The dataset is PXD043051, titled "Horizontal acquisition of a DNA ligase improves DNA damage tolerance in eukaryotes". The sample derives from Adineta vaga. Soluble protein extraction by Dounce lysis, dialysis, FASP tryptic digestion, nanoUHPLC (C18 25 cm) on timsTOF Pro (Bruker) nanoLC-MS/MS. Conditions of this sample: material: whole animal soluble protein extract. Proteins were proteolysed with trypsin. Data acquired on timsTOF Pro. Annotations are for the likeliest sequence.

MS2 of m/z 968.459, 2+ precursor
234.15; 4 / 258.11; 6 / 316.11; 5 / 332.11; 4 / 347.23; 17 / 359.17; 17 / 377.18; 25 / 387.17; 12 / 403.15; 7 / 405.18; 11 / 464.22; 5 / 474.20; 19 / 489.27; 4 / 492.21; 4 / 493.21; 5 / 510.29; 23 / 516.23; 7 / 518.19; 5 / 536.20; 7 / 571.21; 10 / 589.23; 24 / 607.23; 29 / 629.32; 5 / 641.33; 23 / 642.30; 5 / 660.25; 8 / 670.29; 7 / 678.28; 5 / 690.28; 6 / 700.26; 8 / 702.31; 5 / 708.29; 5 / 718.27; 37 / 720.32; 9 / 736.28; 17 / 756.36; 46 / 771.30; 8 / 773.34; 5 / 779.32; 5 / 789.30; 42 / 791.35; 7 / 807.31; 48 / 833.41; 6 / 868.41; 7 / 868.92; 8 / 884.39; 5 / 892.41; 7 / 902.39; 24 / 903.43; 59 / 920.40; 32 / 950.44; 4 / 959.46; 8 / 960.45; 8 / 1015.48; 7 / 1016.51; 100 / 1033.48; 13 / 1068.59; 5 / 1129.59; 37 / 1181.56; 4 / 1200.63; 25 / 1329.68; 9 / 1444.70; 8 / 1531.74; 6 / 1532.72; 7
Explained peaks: y2 at 234.15, y3 at 347.23, y4 at 510.29, y5 at 641.33, y6 at 756.36, y7 at 903.43, y8 at 1016.51, y9 at 1129.59, y10 at 1200.63, y11 at 1329.68, y12 at 1444.70, y13 at 1531.74, y15^2 at 868.41, b3 at 258.11, b4 at 405.18, b5 at 492.21, b6 at 607.23, b7 at 736.28, b8 at 807.31, b9 at 920.40, b10 at 1033.48, b4-18 at 387.17, b5-18 at 474.20, b6-18 at 589.23, b7-18 at 718.27, b8-18 at 789.30, b9-18 at 902.39, b10-18 at 1015.48, a4 at 377.18, a5 at 464.22, a7 at 708.29, a8 at 779.32, precursor-18^2 at 959.46, int DEA at 316.11, int SDE at 332.11, int SDEA at 403.15, int ILFD at 489.27, y15^2+i at 868.92
Assignment: EAGFSDEAILFDMYLSK
Confidence: near certain, 99%
Modifications: none
Formula: C88H130N18O29S
Share of listed intensity explained: 81%
Cleavages seen: 14 of 16
Measured neutral mass: 1934.903 Da
Order not fixed by the main ion series: E1-A2, S16-K17